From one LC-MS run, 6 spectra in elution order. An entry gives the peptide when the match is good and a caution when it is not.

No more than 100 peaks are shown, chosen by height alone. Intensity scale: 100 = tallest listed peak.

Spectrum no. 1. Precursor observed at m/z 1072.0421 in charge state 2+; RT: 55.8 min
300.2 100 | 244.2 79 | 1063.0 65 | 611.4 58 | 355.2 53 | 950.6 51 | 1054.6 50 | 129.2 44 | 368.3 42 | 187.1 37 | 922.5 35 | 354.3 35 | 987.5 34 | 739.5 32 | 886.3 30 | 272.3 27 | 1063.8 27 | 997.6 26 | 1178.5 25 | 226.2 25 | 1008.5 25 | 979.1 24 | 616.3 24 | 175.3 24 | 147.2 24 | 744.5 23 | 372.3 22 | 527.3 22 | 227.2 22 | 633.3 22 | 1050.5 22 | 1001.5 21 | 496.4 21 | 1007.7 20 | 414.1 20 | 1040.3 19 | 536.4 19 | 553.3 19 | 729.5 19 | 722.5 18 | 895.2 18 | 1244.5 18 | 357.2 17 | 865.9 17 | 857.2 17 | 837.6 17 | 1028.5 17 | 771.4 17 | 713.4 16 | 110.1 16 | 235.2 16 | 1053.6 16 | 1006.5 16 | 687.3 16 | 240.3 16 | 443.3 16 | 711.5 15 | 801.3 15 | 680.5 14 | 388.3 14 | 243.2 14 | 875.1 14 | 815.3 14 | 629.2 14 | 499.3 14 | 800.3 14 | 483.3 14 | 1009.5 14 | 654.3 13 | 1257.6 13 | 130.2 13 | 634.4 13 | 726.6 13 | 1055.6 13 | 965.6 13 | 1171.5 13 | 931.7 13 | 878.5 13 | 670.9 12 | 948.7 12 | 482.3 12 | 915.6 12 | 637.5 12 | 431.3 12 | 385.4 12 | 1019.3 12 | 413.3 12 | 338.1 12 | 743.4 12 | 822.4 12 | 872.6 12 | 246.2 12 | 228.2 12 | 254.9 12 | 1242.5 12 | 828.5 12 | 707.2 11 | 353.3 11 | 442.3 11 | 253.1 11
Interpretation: GEILGGMAAVEQPEKPAAQPK and a sodium ion in place of a proton (+21.982 Da), position not fixed by the fragments (0.90)
Peak identities: 129.2 -> y1-H2O | 147.2 -> y1 | 187.1 -> b2 | 226.2 -> y2-H2O | 244.2 -> y2 | 272.3 -> a3 | 300.2 -> b3 | 354.3 -> y3-H2O | 372.3 -> y3 | 413.3 -> b4 | 442.3 -> a5 | 443.3 -> y4 | 496.4 -> y5-H2O | 499.3 -> a6 | 527.3 -> b6 | 611.4 -> y6 | 711.5 -> b8-H2O | 722.5 -> y7-NH3 | 729.5 -> b8 | 739.5 -> y7 | 743.4 -> y14++ | 837.6 -> y16++ | 922.5 -> y18++ | 950.6 -> b19++ | 979.1 -> y19++ | 987.5 -> y9 | 1028.5 -> b11 | 1063.0 -> precursor-H2O++ | 1244.5 -> y11

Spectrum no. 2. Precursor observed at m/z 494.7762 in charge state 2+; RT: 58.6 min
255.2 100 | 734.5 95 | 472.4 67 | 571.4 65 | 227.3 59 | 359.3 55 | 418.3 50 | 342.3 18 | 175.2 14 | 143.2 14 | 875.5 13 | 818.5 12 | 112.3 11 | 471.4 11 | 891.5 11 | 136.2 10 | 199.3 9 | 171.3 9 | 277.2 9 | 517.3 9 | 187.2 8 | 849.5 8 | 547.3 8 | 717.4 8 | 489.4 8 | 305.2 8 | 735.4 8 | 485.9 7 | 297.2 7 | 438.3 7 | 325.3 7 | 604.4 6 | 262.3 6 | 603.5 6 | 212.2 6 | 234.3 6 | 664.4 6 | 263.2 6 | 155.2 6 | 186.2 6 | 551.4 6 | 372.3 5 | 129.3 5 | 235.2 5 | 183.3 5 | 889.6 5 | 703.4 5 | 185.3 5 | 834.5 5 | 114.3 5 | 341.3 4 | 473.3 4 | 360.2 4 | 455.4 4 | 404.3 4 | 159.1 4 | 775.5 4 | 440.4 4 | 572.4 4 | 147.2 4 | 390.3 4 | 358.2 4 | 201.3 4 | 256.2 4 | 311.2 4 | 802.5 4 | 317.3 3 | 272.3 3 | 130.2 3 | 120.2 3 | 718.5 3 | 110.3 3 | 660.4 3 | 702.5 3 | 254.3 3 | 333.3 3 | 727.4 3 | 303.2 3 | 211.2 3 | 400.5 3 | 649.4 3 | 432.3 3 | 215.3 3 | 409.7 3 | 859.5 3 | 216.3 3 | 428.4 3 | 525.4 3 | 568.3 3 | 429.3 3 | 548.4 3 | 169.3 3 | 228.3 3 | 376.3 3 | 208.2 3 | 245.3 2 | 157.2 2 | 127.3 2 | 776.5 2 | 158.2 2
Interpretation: [Delta:H(2)C(2)]-LDYVIPSR (0.85); else something else (0.15)
Mods: an acetaldehyde adduct on the N-terminus
Error: -1.1 ppm
Intensity explained: 63%
Cleavages seen: 7 of 7
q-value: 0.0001
Peak identities: 112.3 -> a1 | 136.2 -> immonium Y | 157.2 -> y1-H2O | 175.2 -> y1 | 227.3 -> a2 | 255.2 -> b2 | 262.3 -> y2 | 277.2 -> y5-H2O++ | 341.3 -> y3-H2O | 342.3 -> y3-NH3 | 359.3 -> y3 | 360.2 -> y3 isotope | 390.3 -> a3 | 418.3 -> b3 | 455.4 -> y4-NH3 | 472.4 -> y4 | 473.3 -> y4 isotope | 517.3 -> b4 | 571.4 -> y5 | 572.4 -> y5 isotope | 717.4 -> y6-NH3 | 718.5 -> y6-NH3 isotope | 727.4 -> b6 | 734.5 -> y6 | 735.4 -> y6 isotope | 849.5 -> y7

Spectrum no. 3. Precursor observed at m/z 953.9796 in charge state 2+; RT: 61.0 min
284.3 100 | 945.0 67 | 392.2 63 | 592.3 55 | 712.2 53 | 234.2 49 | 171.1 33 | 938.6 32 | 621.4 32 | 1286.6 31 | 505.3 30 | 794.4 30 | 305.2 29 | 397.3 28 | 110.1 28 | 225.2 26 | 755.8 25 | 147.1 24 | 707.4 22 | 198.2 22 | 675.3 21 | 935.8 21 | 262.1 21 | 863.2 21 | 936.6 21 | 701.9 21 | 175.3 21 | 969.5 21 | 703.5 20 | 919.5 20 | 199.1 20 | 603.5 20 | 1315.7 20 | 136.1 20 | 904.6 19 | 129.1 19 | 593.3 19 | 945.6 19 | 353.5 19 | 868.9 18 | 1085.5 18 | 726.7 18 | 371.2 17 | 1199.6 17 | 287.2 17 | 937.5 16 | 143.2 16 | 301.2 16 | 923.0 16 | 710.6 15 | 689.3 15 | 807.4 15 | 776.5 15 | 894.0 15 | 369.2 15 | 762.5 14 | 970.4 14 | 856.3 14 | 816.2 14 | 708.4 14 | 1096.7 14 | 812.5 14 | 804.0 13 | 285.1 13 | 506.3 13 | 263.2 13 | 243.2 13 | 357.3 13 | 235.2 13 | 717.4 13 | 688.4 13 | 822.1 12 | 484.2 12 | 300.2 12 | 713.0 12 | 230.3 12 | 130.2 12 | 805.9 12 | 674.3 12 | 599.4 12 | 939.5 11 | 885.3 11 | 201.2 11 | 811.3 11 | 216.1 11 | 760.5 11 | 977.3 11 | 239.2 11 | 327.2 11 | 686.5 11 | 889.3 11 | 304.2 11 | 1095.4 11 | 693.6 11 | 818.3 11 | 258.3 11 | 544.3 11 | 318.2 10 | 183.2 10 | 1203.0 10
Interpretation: VALLSHSNFGSSN[Deamidated]SLSASK (0.98)
Mods: deamidation on N13
Error: +0.7 ppm
Intensity explained: 50%
Cleavages seen: 17 of 18
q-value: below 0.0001
Peak identities: 110.1 -> immonium H | 143.2 -> a2 | 147.1 -> y1 | 171.1 -> b2 | 216.1 -> y2-H2O | 234.2 -> y2 | 284.3 -> b3 | 287.2 -> y3-H2O | 305.2 -> y3 | 392.2 -> y4 | 397.3 -> b4 | 484.2 -> b5 | 505.3 -> y5 | 506.3 -> y5 isotope | 592.3 -> y6 | 593.3 -> y6 isotope | 603.5 -> b6-H2O | 621.4 -> b6 | 689.3 -> y7-H2O | 707.4 -> y7 | 708.4 -> b7 | 712.2 -> y14++ | 794.4 -> y8 | 812.5 -> y16++ | 904.6 -> y18++ | 938.6 -> y10 | 939.5 -> y10 isotope | 945.0 -> precursor-H2O++ | 969.5 -> b9 | 970.4 -> b9 isotope | 1085.5 -> y11 | 1199.6 -> y12 | 1286.6 -> y13 | 1315.7 -> b13

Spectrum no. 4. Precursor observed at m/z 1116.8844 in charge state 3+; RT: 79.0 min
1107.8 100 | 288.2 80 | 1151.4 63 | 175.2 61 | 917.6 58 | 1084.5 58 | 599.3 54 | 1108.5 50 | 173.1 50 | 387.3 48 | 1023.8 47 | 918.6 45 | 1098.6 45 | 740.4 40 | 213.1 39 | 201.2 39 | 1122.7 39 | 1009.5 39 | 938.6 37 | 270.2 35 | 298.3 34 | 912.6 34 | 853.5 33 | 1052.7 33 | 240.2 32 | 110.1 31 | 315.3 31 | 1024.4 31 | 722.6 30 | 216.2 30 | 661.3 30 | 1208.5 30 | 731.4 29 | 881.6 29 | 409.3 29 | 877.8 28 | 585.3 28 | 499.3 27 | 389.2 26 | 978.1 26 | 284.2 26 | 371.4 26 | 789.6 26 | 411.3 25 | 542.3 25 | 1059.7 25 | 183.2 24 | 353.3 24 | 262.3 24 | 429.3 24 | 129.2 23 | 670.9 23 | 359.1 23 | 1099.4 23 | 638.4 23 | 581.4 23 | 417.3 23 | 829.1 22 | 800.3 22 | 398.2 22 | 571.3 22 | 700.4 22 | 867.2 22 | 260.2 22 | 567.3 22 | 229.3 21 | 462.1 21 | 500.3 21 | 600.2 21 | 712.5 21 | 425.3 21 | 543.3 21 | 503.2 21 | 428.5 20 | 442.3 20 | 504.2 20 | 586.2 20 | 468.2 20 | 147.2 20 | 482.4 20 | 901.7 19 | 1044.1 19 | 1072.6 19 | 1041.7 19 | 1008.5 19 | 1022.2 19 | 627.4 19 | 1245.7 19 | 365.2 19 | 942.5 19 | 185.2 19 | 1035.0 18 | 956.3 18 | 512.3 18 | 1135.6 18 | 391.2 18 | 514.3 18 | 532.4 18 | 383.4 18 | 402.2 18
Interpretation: VTGETN[Deamidated]TDDLSPAPDAWSRPDIPLHALAM[Oxidation]LK (0.35); else something else (0.65)
Peak identities: 110.1 -> immonium H | 147.2 -> y1 | 173.1 -> a2 | 183.2 -> b2-H2O | 201.2 -> b2 | 260.2 -> y2 | 387.3 -> b4 | 389.2 -> y3-H2O | 585.3 -> b6-H2O | 789.6 -> y14++ | 912.6 -> y8 | 1009.5 -> y9 | 1024.4 -> y18++ | 1059.7 -> y19++ | 1108.5 -> y20++ | 1122.7 -> y10 | 1151.4 -> y21++ | 1208.5 -> y22++

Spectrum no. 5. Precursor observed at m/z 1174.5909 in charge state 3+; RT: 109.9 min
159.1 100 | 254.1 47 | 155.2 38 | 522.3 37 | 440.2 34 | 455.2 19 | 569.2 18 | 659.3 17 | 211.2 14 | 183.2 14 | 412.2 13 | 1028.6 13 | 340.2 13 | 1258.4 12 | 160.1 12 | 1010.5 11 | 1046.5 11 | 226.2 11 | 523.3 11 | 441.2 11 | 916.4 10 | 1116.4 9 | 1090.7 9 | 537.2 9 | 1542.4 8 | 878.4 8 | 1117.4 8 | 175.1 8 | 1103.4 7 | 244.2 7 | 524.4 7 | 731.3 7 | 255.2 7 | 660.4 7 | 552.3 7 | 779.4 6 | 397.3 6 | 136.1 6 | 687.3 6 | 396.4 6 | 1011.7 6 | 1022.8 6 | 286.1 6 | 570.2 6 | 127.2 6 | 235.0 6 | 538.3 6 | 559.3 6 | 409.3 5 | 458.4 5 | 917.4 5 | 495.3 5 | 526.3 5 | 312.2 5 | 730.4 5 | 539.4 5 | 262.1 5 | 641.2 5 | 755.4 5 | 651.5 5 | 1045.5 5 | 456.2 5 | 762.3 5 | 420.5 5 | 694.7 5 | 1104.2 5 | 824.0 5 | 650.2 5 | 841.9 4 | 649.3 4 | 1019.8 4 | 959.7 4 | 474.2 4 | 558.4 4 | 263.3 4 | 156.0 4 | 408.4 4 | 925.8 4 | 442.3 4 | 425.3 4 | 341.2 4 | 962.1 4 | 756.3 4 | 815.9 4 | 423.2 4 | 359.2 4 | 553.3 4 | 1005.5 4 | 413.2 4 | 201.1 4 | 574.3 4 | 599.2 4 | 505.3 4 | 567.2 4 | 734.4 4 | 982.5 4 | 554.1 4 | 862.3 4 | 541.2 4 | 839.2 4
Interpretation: [Delta:H(2)C(2)]-AGVWPLEDNPLVNAPHIQSELVAEWAHPYSR (0.90)
Mods: an acetaldehyde adduct on the N-terminus
Error: -0.5 ppm
Intensity explained: 51%
Cleavages seen: 17 of 30
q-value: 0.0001
Peak identities: 127.2 -> a2 | 136.1 -> immonium Y | 155.2 -> b2 | 159.1 -> immonium W | 175.1 -> y1 | 226.2 -> a3 | 244.2 -> y2-H2O | 254.1 -> b3 | 262.1 -> y2 | 412.2 -> a4 | 425.3 -> y3 | 440.2 -> b4 | 441.2 -> b4 isotope | 522.3 -> y4 | 523.3 -> y4 isotope | 537.2 -> b5 | 659.3 -> y5 | 660.4 -> y5 isotope | 730.4 -> y6 | 779.4 -> b7 | 916.4 -> y7 | 917.4 -> y7 isotope | 962.1 -> y16++ | 1010.5 -> y17++ | 1045.5 -> y8 | 1046.5 -> y18++ | 1116.4 -> y9 | 1117.4 -> y9 isotope

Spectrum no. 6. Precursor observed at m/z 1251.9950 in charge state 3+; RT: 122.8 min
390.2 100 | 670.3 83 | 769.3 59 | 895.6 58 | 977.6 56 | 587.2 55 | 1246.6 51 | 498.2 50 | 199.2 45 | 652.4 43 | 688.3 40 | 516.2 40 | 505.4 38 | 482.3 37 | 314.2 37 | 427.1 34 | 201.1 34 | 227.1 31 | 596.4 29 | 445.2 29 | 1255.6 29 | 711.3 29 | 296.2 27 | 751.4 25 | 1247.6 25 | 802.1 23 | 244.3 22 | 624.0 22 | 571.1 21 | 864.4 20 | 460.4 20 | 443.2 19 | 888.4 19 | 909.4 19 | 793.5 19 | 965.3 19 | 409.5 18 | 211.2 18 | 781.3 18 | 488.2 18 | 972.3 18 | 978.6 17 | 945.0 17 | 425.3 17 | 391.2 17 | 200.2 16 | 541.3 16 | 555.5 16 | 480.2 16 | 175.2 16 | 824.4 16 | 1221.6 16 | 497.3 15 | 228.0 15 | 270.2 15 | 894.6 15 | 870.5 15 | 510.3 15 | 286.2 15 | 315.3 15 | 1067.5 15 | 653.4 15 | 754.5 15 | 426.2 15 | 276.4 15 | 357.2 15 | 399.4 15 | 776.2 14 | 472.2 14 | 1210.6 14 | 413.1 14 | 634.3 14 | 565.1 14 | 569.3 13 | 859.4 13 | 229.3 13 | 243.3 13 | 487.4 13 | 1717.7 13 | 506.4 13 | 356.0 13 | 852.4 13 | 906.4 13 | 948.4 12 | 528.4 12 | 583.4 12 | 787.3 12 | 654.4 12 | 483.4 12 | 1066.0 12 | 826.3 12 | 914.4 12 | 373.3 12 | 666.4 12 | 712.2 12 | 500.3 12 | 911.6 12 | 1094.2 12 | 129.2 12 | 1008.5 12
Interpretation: LLSLEGPTGALTHGTFTDLLDKLNPGDLLVFN[Deamidated]NTR (0.70); else LLSLEGPTGALTHGTFTDLLDKLNPGDLLVFNN[Deamidated]TR (0.20)
The fragments leave the site open.
Peak identities under the best match: 175.2 -> y1 | 199.2 -> a2 | 227.1 -> b2 | 276.4 -> y2 | 286.2 -> a3 | 296.2 -> b3-H2O | 314.2 -> b3 | 373.3 -> y3-NH3 | 390.2 -> y3 | 391.2 -> y3 isotope | 427.1 -> b4 | 487.4 -> y4-H2O | 488.2 -> y4-NH3 | 505.4 -> y4 | 506.4 -> y4 isotope | 528.4 -> a5 | 624.0 -> y11++ | 634.3 -> y5-H2O | 652.4 -> y5 | 653.4 -> y5 isotope | 751.4 -> y6 | 793.5 -> b8-H2O | 864.4 -> y7 | 888.4 -> b26+++ | 906.4 -> b18++ | 911.6 -> a10 | 972.3 -> y17++ | 977.6 -> y8 | 978.6 -> y8 isotope | 1246.6 -> y11 | 1247.6 -> y11 isotope

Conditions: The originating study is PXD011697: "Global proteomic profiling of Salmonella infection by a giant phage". Conditions of this sample: organism: Salmonella enterica serovar Typhimurium; material: cells; medium: M9CA medium with glucose. Peptides were produced with trypsin as the protease. Instrument: Orbitrap Fusion Lumos. Fragments were measured at unit resolution, so match them within 0.5 m/z.